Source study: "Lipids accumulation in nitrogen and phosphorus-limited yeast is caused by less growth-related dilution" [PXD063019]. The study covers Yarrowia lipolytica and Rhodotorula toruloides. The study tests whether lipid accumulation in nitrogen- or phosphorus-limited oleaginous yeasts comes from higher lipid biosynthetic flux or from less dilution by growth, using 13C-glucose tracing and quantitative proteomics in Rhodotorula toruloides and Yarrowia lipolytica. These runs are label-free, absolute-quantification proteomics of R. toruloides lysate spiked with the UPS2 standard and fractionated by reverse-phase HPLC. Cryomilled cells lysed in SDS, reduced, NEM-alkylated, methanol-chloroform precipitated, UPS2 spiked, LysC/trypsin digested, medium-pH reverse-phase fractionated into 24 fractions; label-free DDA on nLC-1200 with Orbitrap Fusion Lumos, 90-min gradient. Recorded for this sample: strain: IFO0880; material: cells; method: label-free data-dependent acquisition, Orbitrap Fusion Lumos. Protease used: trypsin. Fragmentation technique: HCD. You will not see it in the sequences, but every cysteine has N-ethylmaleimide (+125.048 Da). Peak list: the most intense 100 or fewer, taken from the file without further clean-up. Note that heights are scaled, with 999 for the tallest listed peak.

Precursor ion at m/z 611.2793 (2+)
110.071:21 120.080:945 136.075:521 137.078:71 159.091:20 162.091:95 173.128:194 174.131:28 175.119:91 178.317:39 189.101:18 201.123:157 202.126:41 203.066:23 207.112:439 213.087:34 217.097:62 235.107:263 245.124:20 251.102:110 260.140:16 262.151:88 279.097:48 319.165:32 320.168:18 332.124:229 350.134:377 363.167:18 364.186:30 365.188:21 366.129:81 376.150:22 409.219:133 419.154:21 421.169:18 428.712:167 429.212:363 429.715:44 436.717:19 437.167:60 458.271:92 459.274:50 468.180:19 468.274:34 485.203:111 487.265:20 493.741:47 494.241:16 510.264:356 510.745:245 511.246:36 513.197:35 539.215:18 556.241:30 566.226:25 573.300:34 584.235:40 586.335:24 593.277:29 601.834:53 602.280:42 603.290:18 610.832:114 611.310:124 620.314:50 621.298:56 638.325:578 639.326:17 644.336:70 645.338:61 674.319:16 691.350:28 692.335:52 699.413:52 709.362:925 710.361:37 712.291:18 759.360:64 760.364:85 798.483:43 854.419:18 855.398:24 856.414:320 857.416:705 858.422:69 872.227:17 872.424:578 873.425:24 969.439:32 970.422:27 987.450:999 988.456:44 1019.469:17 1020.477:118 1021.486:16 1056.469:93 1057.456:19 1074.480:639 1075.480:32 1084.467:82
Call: FSDYAQTFSR
P(correct): 0.99
Other contenders: -
Modifications: none
Precursor mass error: -1.8 ppm
Explained intensity: 68%
Cleavages seen: 9 of 9
Measured neutral mass: 1220.544 Da
Order not fixed by the main ion series: none
Fragment assignments: 987.450 = y8, 120.080 = imm F, 709.362 = y6, 1074.480 = y9, 638.325 = y5, 872.424 = y7, 136.075 = imm Y, 207.112 = a2, 350.134 = b3, 510.264 = y4, 235.107 = b2, 332.124 = b3-18, 409.219 = y3, 485.203 = a4, 251.102 = internal-DY-28, 1056.469 = y9-18, 175.119 = y1, 262.151 = y2, 366.129 = internal-SDY, 137.078 = imm Y isotope, 217.097 = b2-18, 437.167 = internal-SDYA, 621.298 = y5-17, 692.335 = y6-17, 620.314 = y5-18, 279.097 = internal-DY, 988.456 = y8 isotope, 602.280 = precursor-18^2, 584.235 = b5, 710.361 = y6 isotope, 513.197 = b4, 969.439 = y8-18, 1075.480 = y9 isotope, 556.241 = a5, 691.350 = y6-18, 970.422 = y8-17, 566.226 = b5-18, 873.425 = y7 isotope, 855.398 = y7-17, 203.066 = internal-SD, 245.124 = y2-17, 436.717 = y7^2, 1057.456 = y9-17, 363.167 = internal-YAQ, 712.291 = b6, 854.419 = y7-18, 639.326 = y5 isotope
Apparently also in the isolation window: SLYPDADSPVR, 2+, precursor 610.30. Ions: 201.123 = b2, 364.186 = b3, 458.271 = y4, 573.300 = y5, 644.336 = y6, 759.360 = y7, 856.414 = y8